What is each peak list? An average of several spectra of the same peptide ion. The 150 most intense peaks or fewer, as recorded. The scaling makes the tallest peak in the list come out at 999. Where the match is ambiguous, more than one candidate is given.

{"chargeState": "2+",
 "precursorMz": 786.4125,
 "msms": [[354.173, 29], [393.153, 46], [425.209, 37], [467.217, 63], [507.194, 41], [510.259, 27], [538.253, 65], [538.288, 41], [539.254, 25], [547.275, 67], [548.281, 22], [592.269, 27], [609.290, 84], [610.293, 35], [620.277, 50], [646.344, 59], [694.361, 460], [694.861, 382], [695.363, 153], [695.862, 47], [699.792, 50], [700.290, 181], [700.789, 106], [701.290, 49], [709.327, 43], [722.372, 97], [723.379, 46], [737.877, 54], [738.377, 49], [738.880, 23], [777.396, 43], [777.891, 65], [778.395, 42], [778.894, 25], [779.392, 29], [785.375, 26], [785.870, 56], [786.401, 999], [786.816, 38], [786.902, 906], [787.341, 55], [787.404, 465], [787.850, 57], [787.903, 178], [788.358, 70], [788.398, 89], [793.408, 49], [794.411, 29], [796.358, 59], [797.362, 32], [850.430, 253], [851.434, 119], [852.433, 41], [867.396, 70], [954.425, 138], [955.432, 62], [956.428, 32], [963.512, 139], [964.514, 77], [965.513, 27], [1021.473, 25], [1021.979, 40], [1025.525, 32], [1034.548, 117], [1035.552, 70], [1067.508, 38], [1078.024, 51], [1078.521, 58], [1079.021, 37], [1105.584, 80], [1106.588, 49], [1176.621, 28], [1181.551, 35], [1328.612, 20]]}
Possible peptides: {"PSPNAAALGFVGEVSR": "99%"}
Order not shown by the fragments: P3-N4, G12-R16
Marked peaks:
y5 547.275
y6 646.344
y7 793.408
y8 850.430
y9 963.512
y10 1034.548
y11 1105.584
y12 1176.621
y14^2 694.361
y15^2 737.877
b5 467.217
b6 538.253
b7 609.290
b8 722.372
b11 1025.525
b7-17 592.269
a6 510.259
p-18^2 777.396
p-17^2 777.891
p^2 786.401
PNAA internal 354.173
PNAAA internal 425.209
PNAAAL internal 538.288
b6 isotope 539.254
y5 isotope 548.281
b7 isotope 610.293
y14^2 isotope 694.861
y14^2 2nd isotope 695.363
y14^2 3rd isotope 695.862
b8 isotope 723.379
y15^2 isotope 738.377
y15^2 2nd isotope 738.880
p-17^2 isotope 778.395
p-17^2 2nd isotope 778.894
p-17^2 3rd isotope 779.392
p^2 isotope 786.902
p^2 2nd isotope 787.404
p^2 3rd isotope 787.903
y7 isotope 794.411
y8 isotope 851.434
y8 2nd isotope 852.433
y9 isotope 964.514
y9 2nd isotope 965.513
y10 isotope 1035.552
y11 isotope 1106.588

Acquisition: Taxonomy: Zea mays. How were the ions fragmented? By CID.